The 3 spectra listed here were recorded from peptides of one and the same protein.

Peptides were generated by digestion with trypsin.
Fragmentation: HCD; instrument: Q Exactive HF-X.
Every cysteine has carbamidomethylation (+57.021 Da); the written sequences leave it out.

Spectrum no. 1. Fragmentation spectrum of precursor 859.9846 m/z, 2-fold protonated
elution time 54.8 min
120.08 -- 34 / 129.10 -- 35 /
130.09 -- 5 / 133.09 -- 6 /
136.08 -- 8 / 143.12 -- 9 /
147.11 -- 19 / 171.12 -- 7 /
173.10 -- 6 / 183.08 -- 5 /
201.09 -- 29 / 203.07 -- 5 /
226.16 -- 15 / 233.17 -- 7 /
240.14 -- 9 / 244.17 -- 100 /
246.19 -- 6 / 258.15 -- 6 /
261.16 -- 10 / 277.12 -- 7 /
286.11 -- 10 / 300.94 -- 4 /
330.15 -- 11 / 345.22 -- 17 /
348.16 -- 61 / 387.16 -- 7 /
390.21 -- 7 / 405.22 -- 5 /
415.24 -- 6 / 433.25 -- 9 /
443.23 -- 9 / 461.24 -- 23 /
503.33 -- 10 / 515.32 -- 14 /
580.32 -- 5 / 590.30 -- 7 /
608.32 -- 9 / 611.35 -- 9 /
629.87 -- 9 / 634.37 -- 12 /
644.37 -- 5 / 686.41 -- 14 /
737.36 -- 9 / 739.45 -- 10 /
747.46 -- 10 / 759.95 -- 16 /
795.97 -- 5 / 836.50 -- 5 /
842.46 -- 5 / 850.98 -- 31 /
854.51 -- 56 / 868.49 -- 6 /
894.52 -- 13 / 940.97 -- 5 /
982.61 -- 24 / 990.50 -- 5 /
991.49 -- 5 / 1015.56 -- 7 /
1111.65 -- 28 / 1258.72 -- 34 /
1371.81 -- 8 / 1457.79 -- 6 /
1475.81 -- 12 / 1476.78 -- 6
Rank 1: EAFLFEKPIEGLTPK
Confidence: confident, 99%
Fragment matches:
244.17,y2
348.16,b3
854.51,y8
129.10,y1-H2O
120.08,Imm-F
1258.72,y11
850.98,p-H2O^2
201.09,b2
1111.65,y10
982.61,y9
461.24,b4
147.11,y1
345.22,y3
759.95,y13^2
226.16,y2-H2O
515.32,y5
686.41,y12^2
1475.81,b13
330.15,b3-H2O
261.16,internal FL
739.45,y7-H2O
737.36,b6
629.87,y11^2
443.23,b4-H2O
240.14,internal EK-H2O
433.25,a4
143.12,internal GL-CO
611.35,internal PIEGLT
608.32,b5
1371.81,y12
171.12,internal GL
277.12,internal FE
390.21,internal LFE
233.17,internal FL-CO
1457.79,b13-H2O
173.10,a2
258.15,internal EK
580.32,a5
130.09,y1-NH3
836.50,y8-H2O
644.37,y6
183.08,b2-H2O
405.22,internal FEK

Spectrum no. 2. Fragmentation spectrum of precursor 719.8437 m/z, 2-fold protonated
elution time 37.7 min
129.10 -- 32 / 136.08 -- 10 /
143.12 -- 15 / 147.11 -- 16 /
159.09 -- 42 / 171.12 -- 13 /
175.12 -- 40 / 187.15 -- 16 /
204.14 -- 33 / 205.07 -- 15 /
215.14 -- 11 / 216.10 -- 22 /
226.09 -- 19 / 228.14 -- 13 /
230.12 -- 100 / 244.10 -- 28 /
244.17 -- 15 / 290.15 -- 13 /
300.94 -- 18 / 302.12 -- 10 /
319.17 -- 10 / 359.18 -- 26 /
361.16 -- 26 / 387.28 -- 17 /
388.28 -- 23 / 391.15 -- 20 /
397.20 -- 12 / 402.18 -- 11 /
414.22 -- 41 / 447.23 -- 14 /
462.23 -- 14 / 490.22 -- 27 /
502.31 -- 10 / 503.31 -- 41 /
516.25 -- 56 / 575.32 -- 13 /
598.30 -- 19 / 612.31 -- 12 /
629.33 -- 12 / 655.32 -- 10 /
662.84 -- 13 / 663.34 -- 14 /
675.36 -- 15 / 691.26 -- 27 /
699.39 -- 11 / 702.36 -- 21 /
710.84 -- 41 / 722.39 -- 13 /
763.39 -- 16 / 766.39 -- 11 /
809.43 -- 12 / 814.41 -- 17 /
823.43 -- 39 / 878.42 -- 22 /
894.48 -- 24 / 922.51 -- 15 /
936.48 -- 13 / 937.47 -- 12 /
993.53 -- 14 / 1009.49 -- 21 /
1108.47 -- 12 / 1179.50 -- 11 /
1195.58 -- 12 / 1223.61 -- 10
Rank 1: ENWDATFKQDGK
Confidence: confident, 99%
Fragment matches:
159.09,Imm-W
710.84,p-H2O^2
823.43,y7
204.14,y2
129.10,y1-H2O
244.10,b2
894.48,y8
216.10,a2
1009.49,y9
598.30,y10^2
226.09,b2-H2O
147.11,y1
447.23,y4
575.32,y5
722.39,y6
1195.58,y10
402.18,a3
319.17,y3
655.32,y11^2

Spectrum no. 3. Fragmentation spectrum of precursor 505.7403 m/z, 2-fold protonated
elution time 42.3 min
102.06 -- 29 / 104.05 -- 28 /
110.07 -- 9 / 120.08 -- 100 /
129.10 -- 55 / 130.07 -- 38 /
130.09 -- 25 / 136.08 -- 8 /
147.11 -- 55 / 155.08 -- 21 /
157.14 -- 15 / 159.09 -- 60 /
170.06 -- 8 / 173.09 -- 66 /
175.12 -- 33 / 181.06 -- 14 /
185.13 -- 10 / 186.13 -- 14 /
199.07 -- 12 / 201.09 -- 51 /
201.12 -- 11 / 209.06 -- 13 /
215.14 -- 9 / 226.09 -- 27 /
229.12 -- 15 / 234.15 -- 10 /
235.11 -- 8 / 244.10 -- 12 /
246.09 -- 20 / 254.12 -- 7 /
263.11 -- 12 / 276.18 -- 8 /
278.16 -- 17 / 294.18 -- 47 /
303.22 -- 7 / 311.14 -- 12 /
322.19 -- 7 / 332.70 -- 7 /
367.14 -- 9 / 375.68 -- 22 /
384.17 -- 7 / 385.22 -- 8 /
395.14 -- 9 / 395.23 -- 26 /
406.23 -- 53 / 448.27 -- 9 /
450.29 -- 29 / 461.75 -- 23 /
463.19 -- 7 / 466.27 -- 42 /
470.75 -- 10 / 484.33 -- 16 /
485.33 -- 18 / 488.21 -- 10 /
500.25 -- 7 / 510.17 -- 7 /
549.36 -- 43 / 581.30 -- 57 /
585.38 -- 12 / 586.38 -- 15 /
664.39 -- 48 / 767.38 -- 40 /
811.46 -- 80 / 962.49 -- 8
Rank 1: ENWDATFK
Confidence: confident, 99%
Fragment matches:
120.08,Imm-F
159.09,Imm-W
581.30,y5
129.10,y1-H2O
147.11,y1
294.18,y2
466.27,y4
767.38,y6
102.06,a1
226.09,b2-H2O
395.23,y3
130.09,y1-NH3
375.68,y6-NH3^2
244.10,b2
448.27,y4-H2O
276.18,y2-H2O

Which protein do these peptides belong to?
Response regulator transcription factor (RAK27_01165, A0AAW9K1J1, Carnobacterium maltaromaticum).

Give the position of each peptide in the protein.
ENWDATFK (23-30), ENWDATFKQDGK (23-34), EAFLFEKPIEGLTPK (153-167).

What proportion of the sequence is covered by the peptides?
Together they cover 27 out of 239 residues (11%).